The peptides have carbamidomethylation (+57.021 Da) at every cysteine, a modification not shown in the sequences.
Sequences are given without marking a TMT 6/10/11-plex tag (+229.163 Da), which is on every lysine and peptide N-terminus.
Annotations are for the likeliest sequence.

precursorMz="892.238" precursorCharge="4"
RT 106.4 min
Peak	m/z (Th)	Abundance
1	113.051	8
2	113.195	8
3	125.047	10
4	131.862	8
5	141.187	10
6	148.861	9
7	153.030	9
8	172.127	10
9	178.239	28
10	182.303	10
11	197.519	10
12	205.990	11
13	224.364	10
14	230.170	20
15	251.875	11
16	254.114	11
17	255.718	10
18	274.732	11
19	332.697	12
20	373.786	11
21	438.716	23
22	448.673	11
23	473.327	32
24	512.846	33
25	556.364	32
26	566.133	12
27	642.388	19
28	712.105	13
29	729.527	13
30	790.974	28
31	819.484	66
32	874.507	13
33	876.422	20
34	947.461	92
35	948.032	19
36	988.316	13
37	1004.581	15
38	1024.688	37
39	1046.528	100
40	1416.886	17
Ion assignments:
| m/z | ion |
|---|---|
| 473.327 | y2+ |
| 1024.688 | y5+ |
| 512.846 | y5++ |
| 556.364 | y6++ |
| 642.388 | y8++ |
| 790.974 | y11++ |
| 819.484 | y12++ |
| 948.032 | y14++ |
| 1004.581 | y15++ |
| 876.422 | b8+ |
| 947.461 | b9+ |
| 1046.528 | b10+ |
| 874.507 | y13-H2O++ |
| 230.170 | whole tag |
Peptide call: AESSTGGGAVPSSAGILEQGPSLGDSPPKPK, probability 90%
PTMs: only the fixed ones
Formula: C146[13C]12H260N37[15N]3O52
Theoretical neutral mass: 3564.9244 Da
Share of listed intensity explained: 63%
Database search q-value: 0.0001
Protein match: Rho GTPase activating protein 17 (ARHGAP17, A0ABI7YBR3)
Measured neutral mass: 3564.923 Da
Order not fixed by the main ion series: A1-G8, P11-I16, E18-Q19, P21-L23, G24-D25, P27-K29, P30-K31

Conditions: organism=Felis catus. The protein sample was treated with trypsin for digestion. Note that the instrument was Orbitrap Fusion Lumos.